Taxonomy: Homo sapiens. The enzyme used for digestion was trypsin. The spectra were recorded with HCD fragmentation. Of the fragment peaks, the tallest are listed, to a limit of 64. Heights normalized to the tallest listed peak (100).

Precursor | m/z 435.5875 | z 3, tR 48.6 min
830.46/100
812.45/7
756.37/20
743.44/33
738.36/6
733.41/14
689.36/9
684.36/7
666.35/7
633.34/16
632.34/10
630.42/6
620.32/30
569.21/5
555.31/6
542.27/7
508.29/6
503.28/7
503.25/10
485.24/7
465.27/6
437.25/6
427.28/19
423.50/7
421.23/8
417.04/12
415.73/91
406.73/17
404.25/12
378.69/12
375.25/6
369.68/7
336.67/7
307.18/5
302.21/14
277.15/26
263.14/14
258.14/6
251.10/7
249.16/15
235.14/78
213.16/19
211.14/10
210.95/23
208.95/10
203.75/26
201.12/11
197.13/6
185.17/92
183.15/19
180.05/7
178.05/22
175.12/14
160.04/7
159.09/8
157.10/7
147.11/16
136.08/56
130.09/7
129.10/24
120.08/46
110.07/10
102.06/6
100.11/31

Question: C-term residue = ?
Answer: Residue: lysine (K).

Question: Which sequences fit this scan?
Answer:
  VIYVPLTDKEK (confidence 99%)

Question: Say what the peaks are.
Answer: imm. E at 102.06; y1-18 at 129.10; y1-17 at 130.09; imm. Y at 136.08; y1 at 147.11; int. PL-28 at 183.15; a2 at 185.17; int. VP at 197.13; int. PL at 211.14; b2 at 213.16; int. YV-28 at 235.14; int. IY-28 at 249.16; y2-18 at 258.14; int. YV at 263.14; int. IY at 277.15; y3 at 404.25; y7-18^2 at 406.73; y7^2 at 415.73; y8^2 at 465.27; int. PLTDK at 555.31; y5 at 620.32; int. PLTDKE at 684.36; y6 at 733.41; y7-18 at 812.45; y7 at 830.46